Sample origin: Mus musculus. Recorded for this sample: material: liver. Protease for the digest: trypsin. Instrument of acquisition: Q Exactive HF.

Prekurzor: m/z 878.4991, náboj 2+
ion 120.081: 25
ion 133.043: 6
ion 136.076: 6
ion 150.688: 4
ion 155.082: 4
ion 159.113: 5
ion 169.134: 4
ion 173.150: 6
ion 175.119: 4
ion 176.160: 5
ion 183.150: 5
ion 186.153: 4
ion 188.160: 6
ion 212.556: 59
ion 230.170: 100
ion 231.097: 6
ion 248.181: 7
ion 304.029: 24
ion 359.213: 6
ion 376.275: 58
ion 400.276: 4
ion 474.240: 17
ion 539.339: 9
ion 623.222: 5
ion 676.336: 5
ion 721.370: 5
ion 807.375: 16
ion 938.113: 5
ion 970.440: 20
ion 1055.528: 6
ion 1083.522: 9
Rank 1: (+229.16)-EDTTMYLLALK(+229.16) [99%]
Modified residues: a TMT 6/10/11-plex tag on the N-terminus and a TMT 6/10/11-plex tag on K11
Molecular formula: C74[13C]8H136N14[15N]2O23S
Monoisotopic mass: 1754.9894 Da
Mass error: -3.3 ppm
Explained intensity: 55%
Bond coverage: 7 of 10
Species: Mus musculus
Precursor neutral mass: 1754.984 Da
Order taken from the database: L8-L10
Peaks accounted for:
  136.076 imm(Y)
  230.170 intact tag
  359.213 b1
  376.275 y1
  474.240 b2
  676.336 b4
  807.375 b5
  970.440 b6
  1055.528 a7
  1083.522 b7